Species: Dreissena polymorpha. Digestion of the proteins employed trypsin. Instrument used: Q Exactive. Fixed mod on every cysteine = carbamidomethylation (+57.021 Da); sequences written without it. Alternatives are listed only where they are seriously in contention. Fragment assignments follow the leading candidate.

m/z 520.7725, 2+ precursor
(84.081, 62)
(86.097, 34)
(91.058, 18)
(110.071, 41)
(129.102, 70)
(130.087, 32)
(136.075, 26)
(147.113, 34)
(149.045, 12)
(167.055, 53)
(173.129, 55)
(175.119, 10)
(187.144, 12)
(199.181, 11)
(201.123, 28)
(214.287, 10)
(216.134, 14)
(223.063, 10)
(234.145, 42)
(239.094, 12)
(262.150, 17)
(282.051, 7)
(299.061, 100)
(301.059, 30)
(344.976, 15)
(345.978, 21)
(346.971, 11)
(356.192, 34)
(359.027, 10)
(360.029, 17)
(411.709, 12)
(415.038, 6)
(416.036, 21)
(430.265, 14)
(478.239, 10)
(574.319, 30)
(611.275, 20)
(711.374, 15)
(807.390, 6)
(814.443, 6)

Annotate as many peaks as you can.
y1 +K	147.113
y2 +S	234.145
y4 +PV	430.265
y6 +GS	574.319
y7 +H	711.374
y7(2+)	356.192
b2 +SL	201.123
b6	611.275
b8 +PV	807.390
y1-H2O	129.102
y1-NH3	130.087
y2-H2O	216.134
y8-H2O(2+)	411.709
a2	173.129
Imm-K-NH3	84.081
Imm-L/I	86.097
Imm-H	110.071

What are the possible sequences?
SLEHGSPVSK
Probability correct: 0.99

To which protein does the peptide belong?
Vacuolar protein sorting-associated protein 35 (DPMN_092292, A0A9D4L1Z8), residues 396 to 405; number of other genes with the same peptide: 1.